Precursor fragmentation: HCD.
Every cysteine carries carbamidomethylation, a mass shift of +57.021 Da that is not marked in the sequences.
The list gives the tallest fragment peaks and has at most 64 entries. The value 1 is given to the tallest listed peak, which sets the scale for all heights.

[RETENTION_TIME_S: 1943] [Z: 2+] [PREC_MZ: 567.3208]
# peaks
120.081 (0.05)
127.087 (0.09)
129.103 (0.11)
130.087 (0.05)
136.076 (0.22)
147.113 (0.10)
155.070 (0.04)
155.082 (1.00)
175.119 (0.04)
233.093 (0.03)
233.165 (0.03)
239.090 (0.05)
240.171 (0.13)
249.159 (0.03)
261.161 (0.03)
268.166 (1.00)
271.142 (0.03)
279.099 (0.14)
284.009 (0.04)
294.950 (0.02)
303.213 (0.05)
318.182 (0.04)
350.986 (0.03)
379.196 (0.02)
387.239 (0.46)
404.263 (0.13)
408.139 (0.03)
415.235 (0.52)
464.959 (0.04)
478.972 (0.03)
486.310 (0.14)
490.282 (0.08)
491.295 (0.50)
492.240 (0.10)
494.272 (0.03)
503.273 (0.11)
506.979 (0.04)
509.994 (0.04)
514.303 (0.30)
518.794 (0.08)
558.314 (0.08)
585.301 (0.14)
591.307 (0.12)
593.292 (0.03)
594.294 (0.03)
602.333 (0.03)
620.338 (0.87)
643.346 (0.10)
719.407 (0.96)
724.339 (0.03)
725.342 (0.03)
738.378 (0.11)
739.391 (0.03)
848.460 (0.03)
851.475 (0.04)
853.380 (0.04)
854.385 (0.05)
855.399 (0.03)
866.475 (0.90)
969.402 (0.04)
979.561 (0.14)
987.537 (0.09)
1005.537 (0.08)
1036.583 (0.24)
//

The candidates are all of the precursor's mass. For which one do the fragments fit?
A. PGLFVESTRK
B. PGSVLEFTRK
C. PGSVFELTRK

PGLFVESTRK, option A.

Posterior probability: 99%
Fragment annotation: b3 268.166; b2 155.082; y6 719.407; y7 866.475; y5 620.338; b4 415.235; y4 491.295; y3-NH3 387.239; b5 514.303; y9 1036.583; a5 486.310; y8 979.561; a3 240.171; y3 404.263; y1-H2O 129.103; b6 643.346; y1 147.113; a2 127.087; b9 987.537; prec-H2O²⁺ 558.314; y8²⁺ 490.282; y9²⁺ 518.794; imm. F 120.081; y1-NH3 130.087; y2 303.213; int. GLF 318.182; y7-H2O 848.460; b9²⁺ 494.272; int. LF-CO 233.165; int. LF 261.161